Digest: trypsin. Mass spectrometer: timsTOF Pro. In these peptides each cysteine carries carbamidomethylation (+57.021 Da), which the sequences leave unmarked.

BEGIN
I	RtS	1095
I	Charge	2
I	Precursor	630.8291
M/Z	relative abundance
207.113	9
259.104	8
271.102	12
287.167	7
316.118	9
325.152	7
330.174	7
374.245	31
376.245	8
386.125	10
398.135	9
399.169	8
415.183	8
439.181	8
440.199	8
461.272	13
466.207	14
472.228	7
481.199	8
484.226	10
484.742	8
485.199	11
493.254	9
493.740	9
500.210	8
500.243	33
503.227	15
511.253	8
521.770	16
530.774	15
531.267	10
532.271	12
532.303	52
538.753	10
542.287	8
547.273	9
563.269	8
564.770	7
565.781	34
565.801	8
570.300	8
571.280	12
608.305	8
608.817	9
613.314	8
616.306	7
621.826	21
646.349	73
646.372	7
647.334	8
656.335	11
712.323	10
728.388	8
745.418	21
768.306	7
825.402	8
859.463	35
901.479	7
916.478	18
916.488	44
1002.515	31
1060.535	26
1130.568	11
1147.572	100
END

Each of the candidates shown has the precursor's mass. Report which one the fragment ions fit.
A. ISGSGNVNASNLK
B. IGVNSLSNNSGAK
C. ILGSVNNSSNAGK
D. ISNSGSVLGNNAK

A; ISGSGNVNASNLK.

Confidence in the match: secure, 99%
Peak identities:
ion	m/z
y3	374.25
y4	461.27
y5	532.30
y6	646.35
y7	745.42
y8	859.46
y9	916.49
y11	1060.54
y11(2+)	530.77
y12	1147.57
y7-17	728.39
y10-18(2+)	493.25
y10-17(2+)	493.74
y11-18(2+)	521.77
y12-17(2+)	565.78
b8-17	712.32
parent-18(2+)	621.83
internal SGN	259.10